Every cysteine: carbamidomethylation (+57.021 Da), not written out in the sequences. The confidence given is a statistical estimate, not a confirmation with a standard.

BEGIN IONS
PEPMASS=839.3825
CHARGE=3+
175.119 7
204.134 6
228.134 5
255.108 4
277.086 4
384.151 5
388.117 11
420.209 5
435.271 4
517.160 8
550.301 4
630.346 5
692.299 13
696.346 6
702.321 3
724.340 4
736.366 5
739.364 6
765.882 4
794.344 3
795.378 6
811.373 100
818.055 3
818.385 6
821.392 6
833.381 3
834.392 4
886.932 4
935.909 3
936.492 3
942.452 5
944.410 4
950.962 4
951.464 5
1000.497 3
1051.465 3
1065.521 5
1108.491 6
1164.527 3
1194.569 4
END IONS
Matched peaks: 388.12 [b3]; 517.16 [b4]; 175.12 [y1]; 818.39 [prec-CH4SO+++ isotope]; 821.39 [y14-NH3++]; 951.46 [y16++ isotope]; 942.45 [y16-NH3++]; 1065.52 [y9]; 736.37 [y6]; 1194.57 [y10]; 886.93 [y15++]; 950.96 [y16++]; 435.27 [y3]; 765.88 [y13++]; 550.30 [y4]; 818.06 [prec-CH4SO+++]; 1000.50 [y17++]; 833.38 [prec-H2O+++]
Best hit: [Gln->pyro-Glu]-QEM[Oxidation]EVQNQHAKEESLADDLFR 99%
PTMs: cyclisation to pyroglutamate on the N-terminus and oxidation on M3
Theoretical neutral mass: 2515.1285 Da
Intensity explained: 31%
Bond coverage: 11 of 20
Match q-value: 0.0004
Observed mass: 2515.126 Da
Order not shown by the fragments: Q1-M3, N7-Q8, H9-K11, E13-L15, A16-D17, L19-F20

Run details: Taxonomy: Homo sapiens. Sample conditions: material: purified recombinant MRN complex with ATM and DNA; strain: Expi293F (expression host); treatment: BS3 crosslinking with 80 bp dsDNA, ATP and ATM; extract: in-gel trypsin digest. The protease here was trypsin. Spectrometer: Orbitrap Exploris 480. Peaks come from MaxQuant's processed lists, in which most multiply charged fragments are given as 1+.